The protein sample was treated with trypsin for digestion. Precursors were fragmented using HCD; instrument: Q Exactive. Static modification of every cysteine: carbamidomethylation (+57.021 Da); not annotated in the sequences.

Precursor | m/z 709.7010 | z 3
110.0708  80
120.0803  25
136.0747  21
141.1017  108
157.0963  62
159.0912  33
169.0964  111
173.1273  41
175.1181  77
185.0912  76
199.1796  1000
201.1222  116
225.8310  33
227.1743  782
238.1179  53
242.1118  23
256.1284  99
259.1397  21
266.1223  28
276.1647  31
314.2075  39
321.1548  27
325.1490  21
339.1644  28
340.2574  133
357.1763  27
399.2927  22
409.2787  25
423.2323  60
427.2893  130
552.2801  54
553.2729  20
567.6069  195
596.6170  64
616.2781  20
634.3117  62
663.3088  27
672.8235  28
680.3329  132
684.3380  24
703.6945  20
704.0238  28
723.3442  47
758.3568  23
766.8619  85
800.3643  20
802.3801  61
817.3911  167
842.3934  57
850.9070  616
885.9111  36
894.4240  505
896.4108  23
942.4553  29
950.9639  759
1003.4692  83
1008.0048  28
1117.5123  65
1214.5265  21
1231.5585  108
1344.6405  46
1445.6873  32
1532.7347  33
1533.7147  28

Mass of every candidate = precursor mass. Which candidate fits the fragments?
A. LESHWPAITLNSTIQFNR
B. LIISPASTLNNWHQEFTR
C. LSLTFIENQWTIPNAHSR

B fits best.

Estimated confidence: almost certain
Ion assignments:
- immonium H, 110.07
- immonium F, 120.08
- int PA-CO, 141.10
- int SP-CO, 157.10
- immonium W, 159.09
- int PA, 169.10
- int IS-CO, 173.13
- y1, 175.12
- int SP, 185.09
- a2, 199.18
- int IS, 201.12
- b2, 227.17
- int SPA-H2O, 238.12
- int SPA, 256.13
- y2-NH3, 259.14
- int HQ, 266.12
- y2, 276.16
- int IIS, 314.21
- b3, 340.26
- int PAST, 357.18
- a4, 399.29
- b4-H2O, 409.28
- y3, 423.23
- b4, 427.29
- y4, 552.28
- y15 3+, 596.62
- y9 2+, 616.28
- y16 3+, 634.31
- y5-NH3, 663.31
- y10 2+, 672.82
- y5, 680.33
- precursor-H2O 3+, 703.69
- precursor-NH3 3+, 704.02
- y11 2+, 723.34
- y12 2+, 766.86
- y6-NH3, 800.36
- y13 2+, 802.38
- y6, 817.39
- y14-NH3 2+, 842.39
- y14 2+, 850.91
- y15-NH3 2+, 885.91
- y15 2+, 894.42
- y16-NH3 2+, 942.46
- y16 2+, 950.96
- y7, 1003.47
- y8, 1117.51
- y9-NH3, 1214.53
- y9, 1231.56
- y10, 1344.64
- y11, 1445.69